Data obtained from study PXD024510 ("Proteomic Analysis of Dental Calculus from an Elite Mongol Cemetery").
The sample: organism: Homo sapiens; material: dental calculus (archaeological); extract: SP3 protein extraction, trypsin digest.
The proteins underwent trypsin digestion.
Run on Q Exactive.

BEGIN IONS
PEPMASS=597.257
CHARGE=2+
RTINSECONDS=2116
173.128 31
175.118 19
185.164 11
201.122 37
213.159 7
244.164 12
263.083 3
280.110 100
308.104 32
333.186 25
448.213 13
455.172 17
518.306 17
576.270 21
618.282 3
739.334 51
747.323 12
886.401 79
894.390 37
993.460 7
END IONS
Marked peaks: 175.118 -> y1 +R | 333.186 -> y3 +SA | 448.213 -> y4 +D | 576.270 -> y5 +Q | 739.334 -> y6 +Y | 886.401 -> y7 +F | 308.104 -> b2 +C[+57.0215]F | 455.172 -> b3 +F | 280.110 -> a2
Peptide matches:
#1 C[+57.0215]FFYQDSAR - 0.99
Formula: C53H72N14O16S
Calculated mass: 1192.4971 Da
Share of listed intensity explained: 67%
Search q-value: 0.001